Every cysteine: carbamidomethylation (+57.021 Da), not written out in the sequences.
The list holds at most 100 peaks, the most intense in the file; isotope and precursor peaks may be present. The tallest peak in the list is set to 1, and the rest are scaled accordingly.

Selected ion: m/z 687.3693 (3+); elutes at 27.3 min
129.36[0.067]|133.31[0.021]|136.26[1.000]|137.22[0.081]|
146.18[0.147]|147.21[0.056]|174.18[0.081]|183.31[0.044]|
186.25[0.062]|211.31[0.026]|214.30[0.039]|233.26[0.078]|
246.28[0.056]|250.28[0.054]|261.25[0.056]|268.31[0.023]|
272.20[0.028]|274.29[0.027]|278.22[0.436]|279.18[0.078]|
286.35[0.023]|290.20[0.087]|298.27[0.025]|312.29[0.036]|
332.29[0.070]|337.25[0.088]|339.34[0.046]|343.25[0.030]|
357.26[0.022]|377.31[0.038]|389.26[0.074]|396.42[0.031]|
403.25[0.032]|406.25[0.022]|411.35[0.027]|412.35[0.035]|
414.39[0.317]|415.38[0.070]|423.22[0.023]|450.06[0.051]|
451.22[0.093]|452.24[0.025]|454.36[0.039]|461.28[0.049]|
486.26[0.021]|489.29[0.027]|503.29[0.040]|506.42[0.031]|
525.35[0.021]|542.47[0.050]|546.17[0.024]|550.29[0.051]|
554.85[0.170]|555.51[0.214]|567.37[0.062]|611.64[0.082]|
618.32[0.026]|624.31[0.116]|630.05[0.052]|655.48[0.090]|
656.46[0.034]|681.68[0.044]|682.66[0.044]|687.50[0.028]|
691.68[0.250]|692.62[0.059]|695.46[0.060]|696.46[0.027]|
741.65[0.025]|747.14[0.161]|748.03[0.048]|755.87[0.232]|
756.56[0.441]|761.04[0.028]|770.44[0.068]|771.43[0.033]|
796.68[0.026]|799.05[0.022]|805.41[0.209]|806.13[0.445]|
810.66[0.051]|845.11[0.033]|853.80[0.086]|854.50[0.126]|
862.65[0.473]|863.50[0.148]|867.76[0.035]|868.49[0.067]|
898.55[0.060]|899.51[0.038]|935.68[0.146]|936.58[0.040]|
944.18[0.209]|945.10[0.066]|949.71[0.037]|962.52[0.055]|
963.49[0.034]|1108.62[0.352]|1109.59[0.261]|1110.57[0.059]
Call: (+42.01)-MYNVECIPIKDIKPGLK
P(correct): 0.99
Modifications: acetylation on the N-terminus
Chemical formula: C93H154N22O26S2
Monoisotopic mass: 2059.0846 Da
Cleavages seen: 13 of 16
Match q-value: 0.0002
Protein match: SOSS complex subunit B homolog (CG5181, Q9VM17)
Location: 1-17
Organism: Drosophila melanogaster
Neutral mass: 2059.086 Da
Residues whose order the peaks leave open: P14-K17
Fragment ions: 414.39 -> y4; 542.47 -> y5; 655.48 -> y6; 770.44 -> y7; 898.55 -> y8; 506.42 -> y9++; 1108.62 -> y10; 554.85 -> y10++; 611.64 -> y11++; 691.68 -> y12++; 755.87 -> y13++; 805.41 -> y14++; 862.65 -> y15++; 944.18 -> y16++; 174.18 -> b1; 337.25 -> b2; 451.22 -> b3; 550.29 -> b4; 747.14 -> y13-H2O++; 853.80 -> y15-H2O++; 146.18 -> a1; 423.22 -> a3; 136.26 -> imm Y; 415.38 -> y4 isotope; 452.24 -> b3 isotope; 656.46 -> y6 isotope; 771.43 -> y7 isotope; 899.51 -> y8 isotope; 1109.59 -> y10 isotope

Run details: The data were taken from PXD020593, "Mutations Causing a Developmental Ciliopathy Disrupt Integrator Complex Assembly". Species listed for the study: Drosophila melanogaster and Homo sapiens. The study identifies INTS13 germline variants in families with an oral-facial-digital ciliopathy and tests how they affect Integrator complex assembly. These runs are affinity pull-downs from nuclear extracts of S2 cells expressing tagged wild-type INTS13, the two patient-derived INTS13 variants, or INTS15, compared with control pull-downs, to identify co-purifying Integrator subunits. Cleaved with trypsin. Instrument = Orbitrap Fusion. Fragment tolerance: 0.5 m/z.